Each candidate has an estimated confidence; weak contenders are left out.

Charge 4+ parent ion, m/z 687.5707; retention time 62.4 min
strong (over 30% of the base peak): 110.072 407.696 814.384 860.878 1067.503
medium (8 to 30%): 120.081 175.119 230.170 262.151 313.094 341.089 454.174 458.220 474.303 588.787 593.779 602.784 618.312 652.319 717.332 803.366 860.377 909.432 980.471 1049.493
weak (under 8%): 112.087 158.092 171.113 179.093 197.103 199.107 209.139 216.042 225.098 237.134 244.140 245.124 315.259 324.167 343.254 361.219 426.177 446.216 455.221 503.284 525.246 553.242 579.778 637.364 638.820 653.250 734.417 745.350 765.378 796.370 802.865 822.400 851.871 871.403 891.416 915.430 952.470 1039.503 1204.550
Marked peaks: y1 175.12, y2 262.15, y3 361.22, y4 474.30, y5 637.36, y6 734.42, y7 915.43, y7++ 458.22, b1 343.25, b2 503.28, b3 618.31, b4 765.38, b5 822.40, b6 909.43, b7 980.47, b8 1067.50, b9 1204.55, b9++ 602.78, b10++ 652.32, b12++ 745.35, y1-NH3 158.09, y2-H2O 244.14, y2-NH3 245.12, b6-H2O 891.42, b8-H2O 1049.49, b9-H2O++ 593.78, a1 315.26, a7 952.47, a8 1039.50, int(VA) 171.11, int(SH-CO) 197.10, int(HV-CO) 209.14, int(SH) 225.10, int(HV) 237.13, int(SHV) 324.17, imm. H 110.07, imm. R-NH3 112.09, imm. F 120.08, whole tag 230.17
Match: (tmt)-LC(cam)DFGSASHVADNDIT(ph)PYLVSR with an M+1 precursor
Chance of being right: 90%
Alternatives: none found
PTMs: a TMT 6/10/11-plex tag on the N-terminus, carbamidomethylation on C2 and phosphorylation on T16 | Chemical formula: C113[13C]4H182N30[15N]O41PS | Observed mass: 2746.254 Da (M+1 peak)

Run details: organism=Homo sapiens. Recorded for this sample: material: epithelial cells; health: HER2-positive breast cancer; extract: phosphotyrosine immunoprecipitation and IMAC phosphopeptide enrichment. enzyme=trypsin. Mass spectrometer Q Exactive, fragmentation HCD.